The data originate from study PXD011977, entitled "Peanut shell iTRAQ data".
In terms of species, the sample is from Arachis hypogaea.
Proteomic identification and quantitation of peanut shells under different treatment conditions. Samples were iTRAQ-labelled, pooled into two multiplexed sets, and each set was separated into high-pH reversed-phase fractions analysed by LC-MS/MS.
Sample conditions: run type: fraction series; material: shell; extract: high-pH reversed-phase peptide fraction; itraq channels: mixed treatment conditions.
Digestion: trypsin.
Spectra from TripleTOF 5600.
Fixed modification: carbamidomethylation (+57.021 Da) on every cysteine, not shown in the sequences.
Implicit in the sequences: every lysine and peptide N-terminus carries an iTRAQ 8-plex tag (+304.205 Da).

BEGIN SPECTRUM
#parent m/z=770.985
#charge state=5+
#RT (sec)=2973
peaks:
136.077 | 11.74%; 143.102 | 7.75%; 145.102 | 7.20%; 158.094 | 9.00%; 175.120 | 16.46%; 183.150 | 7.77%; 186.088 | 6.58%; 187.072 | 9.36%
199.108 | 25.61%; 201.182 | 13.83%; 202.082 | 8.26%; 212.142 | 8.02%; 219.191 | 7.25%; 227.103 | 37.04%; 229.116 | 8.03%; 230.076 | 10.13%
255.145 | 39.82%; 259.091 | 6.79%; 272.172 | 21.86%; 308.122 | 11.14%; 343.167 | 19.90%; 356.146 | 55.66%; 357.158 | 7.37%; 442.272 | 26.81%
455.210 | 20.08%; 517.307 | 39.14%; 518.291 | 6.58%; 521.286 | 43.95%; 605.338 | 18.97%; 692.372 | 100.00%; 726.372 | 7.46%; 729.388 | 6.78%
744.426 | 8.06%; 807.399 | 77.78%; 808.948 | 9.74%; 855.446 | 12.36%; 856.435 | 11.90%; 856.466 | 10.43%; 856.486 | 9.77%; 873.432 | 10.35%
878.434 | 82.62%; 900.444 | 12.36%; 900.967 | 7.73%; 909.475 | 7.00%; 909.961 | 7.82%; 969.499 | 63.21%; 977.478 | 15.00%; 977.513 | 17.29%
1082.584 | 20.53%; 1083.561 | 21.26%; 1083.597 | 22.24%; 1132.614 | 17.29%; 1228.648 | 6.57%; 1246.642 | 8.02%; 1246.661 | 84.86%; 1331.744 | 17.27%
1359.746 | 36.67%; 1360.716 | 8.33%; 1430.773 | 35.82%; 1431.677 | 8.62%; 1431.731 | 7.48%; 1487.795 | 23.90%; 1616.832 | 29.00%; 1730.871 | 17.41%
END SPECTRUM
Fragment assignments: 175.120 y1 +R, 272.172 y2 +P, 442.272 y4 +GL, 605.338 y5 +Y, 692.372 y6 +S, 807.399 y7 +N(deam), 878.434 y8 +A, 977.513 y9 +V, 1431.731 y13, 521.286 b2 +TD, 1132.614 b8, 1246.661 b9 +N, 1359.746 b10 +L, 1430.773 b11 +A, 1487.795 b12 +G, 1616.832 b13 +E, 1730.871 b14 +N, 909.475 b15(2+) +S, 158.094 y1-NH3, 255.145 y2-NH3, 1228.648 b9-H2O, 900.967 b15-NH3(2+), 186.088 internal-AN, 187.072 internal-GE, 199.108 internal-PE-CO, 202.082 internal-NS, 227.103 internal-PE, 229.116 internal-ID, 230.076 internal-DN, 259.091 internal-EE, 308.122 internal-SYG, 356.146 internal-PEE, 455.210 internal-PEEV, 136.077 immonium Y
ID: TDSRPSIANLAGENSFIDNLPEEVVAN(deam)SYGLPR
P(correct): 0.99
Calculated monoisotopic mass: 3849.9328 Da | Cleavages seen: 18 of 32 | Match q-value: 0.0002 | Measured neutral mass: 3849.889 Da | Residues the ladder does not order: T1-D2, S3-A8, F16-L20, P21-V24, G30-L31